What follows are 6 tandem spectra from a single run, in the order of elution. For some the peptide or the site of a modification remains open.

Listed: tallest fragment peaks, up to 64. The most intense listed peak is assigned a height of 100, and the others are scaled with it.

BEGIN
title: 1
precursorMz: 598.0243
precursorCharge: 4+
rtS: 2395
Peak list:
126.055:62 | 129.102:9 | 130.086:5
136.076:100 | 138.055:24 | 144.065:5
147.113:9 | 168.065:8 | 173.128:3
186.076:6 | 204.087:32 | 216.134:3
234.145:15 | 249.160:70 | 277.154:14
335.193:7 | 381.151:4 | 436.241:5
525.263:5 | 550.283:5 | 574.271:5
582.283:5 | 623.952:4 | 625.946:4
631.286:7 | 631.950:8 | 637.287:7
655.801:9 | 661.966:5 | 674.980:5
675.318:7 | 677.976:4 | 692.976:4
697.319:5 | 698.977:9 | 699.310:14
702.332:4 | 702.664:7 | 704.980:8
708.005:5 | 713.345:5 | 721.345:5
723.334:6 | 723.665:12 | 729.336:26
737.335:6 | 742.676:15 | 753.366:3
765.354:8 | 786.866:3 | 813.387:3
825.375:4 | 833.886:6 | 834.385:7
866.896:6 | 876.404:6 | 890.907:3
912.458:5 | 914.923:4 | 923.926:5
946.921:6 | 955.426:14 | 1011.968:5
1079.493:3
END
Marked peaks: 129.102 (y1-H2O) | 130.086 (y1-NH3) | 136.076 (Imm-Y) | 147.113 (y1) | 216.134 (y2-H2O) | 234.145 (y2) | 249.160 (a2) | 277.154 (b2) | 335.193 (y3) | 381.151 (internal-ENH) | 436.241 (y4) | 525.263 (b9 2+) | 582.283 (b10 2+) | 623.952 (y14 3+) | 655.801 (b11 2+) | 661.966 (y15 3+) | 704.980 (y16 3+) | 737.335 (b12 2+) | 742.676 (y17 3+) | 753.366 (y5) | 813.387 (b7) | 866.896 (y13 2+) | 912.458 (b8) | 1079.493 (y7)
Match: YIENHGVVHNM[+15.9949]YYN[+203.0794]TTSK
Reliability: likely, 70%
Close rivals: YIENHGVVHN[+203.0794]M[+15.9949]YYNTTSK (long shot, 10%)
Too few site-determining ions to place the modification firmly.

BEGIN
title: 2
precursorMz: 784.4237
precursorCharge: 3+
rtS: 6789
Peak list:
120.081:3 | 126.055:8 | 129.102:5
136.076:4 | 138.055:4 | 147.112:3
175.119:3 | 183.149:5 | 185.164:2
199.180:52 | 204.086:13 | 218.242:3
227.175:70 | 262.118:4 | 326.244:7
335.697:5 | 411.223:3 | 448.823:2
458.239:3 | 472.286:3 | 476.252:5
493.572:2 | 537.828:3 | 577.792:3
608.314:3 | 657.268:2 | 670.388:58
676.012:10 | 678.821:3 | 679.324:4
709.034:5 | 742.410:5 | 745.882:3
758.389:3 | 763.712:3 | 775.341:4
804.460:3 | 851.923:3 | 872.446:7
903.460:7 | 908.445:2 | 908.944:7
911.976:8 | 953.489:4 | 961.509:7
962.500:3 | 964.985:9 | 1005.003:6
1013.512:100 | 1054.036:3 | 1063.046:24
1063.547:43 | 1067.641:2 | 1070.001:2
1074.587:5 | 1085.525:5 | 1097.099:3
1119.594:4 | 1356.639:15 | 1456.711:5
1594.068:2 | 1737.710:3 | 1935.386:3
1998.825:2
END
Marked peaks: 175.119 (y1) | 199.180 (a2) | 227.175 (b2) | 326.244 (b3) | 335.697 (y6 2+) | 472.286 (y4) | 670.388 (y6) | 676.012 (y16 3+) | 709.034 (y17 3+) | 872.446 (y8) | 908.445 (y14 2+) | 964.985 (y15 2+) | 1005.003 (y16-NH3 2+) | 1013.512 (y16 2+) | 1054.036 (y17-H2O 2+) | 1063.046 (y17 2+) | 1063.547 (y17 2+ isotope) | 1119.594 (y18 2+)
Match: IIVPLN[+203.0794]NRENISDPTSPLR
Reliability: long shot, 30%
Close rivals: IIVPLNN[+203.0794]RENISDPTSPLR (long shot, 30%); IIVPLNNREN[+203.0794]ISDPTSPLR (long shot, 30%)
Too few site-determining ions to place the modification firmly.

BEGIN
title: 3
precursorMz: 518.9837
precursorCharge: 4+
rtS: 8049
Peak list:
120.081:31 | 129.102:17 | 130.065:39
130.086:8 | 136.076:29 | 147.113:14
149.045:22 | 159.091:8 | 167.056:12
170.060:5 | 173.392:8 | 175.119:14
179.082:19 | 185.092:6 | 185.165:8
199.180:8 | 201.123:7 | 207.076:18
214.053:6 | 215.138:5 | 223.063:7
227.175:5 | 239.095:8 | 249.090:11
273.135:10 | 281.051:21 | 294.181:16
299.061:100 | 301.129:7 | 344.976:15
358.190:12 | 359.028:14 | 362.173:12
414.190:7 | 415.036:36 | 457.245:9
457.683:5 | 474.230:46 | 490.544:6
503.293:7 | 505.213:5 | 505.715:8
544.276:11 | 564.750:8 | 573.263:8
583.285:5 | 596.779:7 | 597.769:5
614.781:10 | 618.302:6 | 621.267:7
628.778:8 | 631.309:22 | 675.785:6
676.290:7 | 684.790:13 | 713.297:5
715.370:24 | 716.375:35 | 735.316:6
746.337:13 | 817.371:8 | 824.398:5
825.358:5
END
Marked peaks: none
Match: no reliable match

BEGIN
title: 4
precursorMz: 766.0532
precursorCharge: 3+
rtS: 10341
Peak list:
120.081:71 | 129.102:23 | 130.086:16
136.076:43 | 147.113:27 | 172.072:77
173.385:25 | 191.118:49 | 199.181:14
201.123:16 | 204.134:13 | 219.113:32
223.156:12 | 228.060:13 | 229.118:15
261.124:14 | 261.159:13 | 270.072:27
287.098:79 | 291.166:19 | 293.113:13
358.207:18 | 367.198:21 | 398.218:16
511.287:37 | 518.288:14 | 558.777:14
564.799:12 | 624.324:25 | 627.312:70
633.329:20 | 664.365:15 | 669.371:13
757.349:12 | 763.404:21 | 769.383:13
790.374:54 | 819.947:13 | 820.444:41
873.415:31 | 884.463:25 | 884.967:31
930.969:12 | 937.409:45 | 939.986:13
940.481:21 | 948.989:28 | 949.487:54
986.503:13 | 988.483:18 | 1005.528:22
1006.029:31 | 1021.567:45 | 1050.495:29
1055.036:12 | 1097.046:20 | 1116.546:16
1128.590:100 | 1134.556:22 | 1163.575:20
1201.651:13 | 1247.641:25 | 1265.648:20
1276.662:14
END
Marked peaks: 120.081 (Imm-F) | 129.102 (y1-H2O) | 130.086 (y1-NH3) | 147.113 (y1) | 172.072 (b2) | 201.123 (internal-DL-CO) | 204.134 (y2) | 229.118 (internal-DL) | 261.159 (internal-IF) | 270.072 (b3-NH3) | 287.098 (b3) | 291.166 (y3) | 398.218 (internal-FLH) | 518.288 (y5) | 564.799 (y11 2+) | 624.324 (y12-H2O 2+) | 633.329 (y12 2+) | 763.404 (y14 2+) | 819.947 (y15 2+) | 884.463 (y16 2+) | 884.967 (y16 2+ isotope) | 939.986 (y17-H2O 2+) | 940.481 (y17-NH3 2+) | 948.989 (y17 2+) | 949.487 (y17 2+ isotope) | 1005.528 (y18 2+) | 1006.029 (y18 2+ isotope) | 1128.590 (y11) | 1247.641 (y12-H2O) | 1265.648 (y12)
Match: NGDLEEIFLHPGES[+27.9949]VIQVSGK
Reliability: likely, 80%

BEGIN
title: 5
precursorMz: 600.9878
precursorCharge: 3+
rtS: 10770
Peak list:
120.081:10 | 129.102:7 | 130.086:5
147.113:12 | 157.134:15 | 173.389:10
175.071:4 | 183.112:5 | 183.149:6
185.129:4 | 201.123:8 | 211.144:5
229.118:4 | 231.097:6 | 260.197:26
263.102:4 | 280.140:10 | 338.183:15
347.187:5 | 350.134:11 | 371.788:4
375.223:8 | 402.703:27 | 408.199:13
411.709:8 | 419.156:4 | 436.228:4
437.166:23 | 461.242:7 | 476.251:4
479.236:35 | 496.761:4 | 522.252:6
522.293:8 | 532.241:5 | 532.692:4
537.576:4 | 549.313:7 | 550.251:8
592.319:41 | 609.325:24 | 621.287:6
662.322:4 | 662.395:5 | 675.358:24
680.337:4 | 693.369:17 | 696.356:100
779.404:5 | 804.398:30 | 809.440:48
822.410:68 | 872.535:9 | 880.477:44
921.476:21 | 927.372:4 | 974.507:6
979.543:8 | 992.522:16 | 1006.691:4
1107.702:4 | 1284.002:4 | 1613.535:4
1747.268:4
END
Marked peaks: 120.081 (Imm-F) | 129.102 (y1-H2O) | 130.086 (y1-NH3) | 147.113 (y1) | 157.134 (internal-AL-CO) | 175.071 (internal-SS) | 183.112 (internal-IS-H2O) | 185.129 (internal-AL) | 201.123 (internal-IS) | 229.118 (internal-EV) | 231.097 (internal-TE) | 260.197 (y2) | 263.102 (internal-FD) | 280.140 (b2) | 338.183 (b6-H2O 2+) | 347.187 (b6 2+) | 350.134 (internal-SFD) | 375.223 (y3) | 402.703 (b7-H2O 2+) | 408.199 (b3) | 411.709 (b7 2+) | 437.166 (internal-SSFD) | 461.242 (b8 2+) | 479.236 (b4) | 496.761 (b9 2+) | 522.293 (y4) | 592.319 (b5) | 609.325 (y5) | 675.358 (b6-H2O) | 693.369 (b6) | 696.356 (y6) | 804.398 (b7-H2O) | 809.440 (y7) | 822.410 (b7) | 880.477 (y8) | 921.476 (b8) | 974.507 (b9-H2O) | 979.543 (y9) | 992.522 (b9)
Match: [+43.0058]-VHQALTEVAISSFDIK
Reliability: very likely, 85%

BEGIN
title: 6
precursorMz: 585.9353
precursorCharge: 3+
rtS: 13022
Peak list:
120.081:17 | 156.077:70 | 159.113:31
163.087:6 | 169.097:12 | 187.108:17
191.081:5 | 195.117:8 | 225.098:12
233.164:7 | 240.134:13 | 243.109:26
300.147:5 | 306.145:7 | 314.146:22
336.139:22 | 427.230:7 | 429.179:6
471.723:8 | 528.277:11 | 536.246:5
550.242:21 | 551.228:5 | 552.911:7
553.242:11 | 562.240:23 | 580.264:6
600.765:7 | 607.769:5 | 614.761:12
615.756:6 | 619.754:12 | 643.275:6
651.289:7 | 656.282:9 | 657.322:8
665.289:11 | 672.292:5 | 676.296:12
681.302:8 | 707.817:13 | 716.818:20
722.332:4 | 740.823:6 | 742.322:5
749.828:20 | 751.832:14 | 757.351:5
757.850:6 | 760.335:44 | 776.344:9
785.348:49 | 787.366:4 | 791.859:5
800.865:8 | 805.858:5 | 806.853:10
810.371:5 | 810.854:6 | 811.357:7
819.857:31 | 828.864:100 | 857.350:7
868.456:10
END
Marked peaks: 120.081 (Imm-F) | 156.077 (y1) | 159.113 (a2) | 169.097 (b2-H2O) | 187.108 (b2) | 225.098 (y2-H2O) | 240.134 (b3-H2O) | 243.109 (y2) | 306.145 (internal-SAF) | 314.146 (y3) | 427.230 (y4) | 528.277 (y5) | 552.911 (y14 3+) | 553.242 (y14 3+ isotope) | 580.264 (precursor-NH3 3+) | 619.754 (y10 2+) | 657.322 (y6) | 676.296 (y11 2+) | 740.823 (y12-H2O 2+) | 749.828 (y12 2+) | 776.344 (y13-H2O 2+) | 785.348 (y13 2+) | 819.857 (y14-H2O 2+) | 828.864 (y14 2+) | 857.350 (b7)
Match: VSAFIDWIEETIASH plus a calcium ion in place of two protons (+37.947 Da), site not determined
Reliability: very likely, 90%

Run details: The proteins underwent trypsin digestion. These are HCD spectra acquired on Orbitrap Fusion.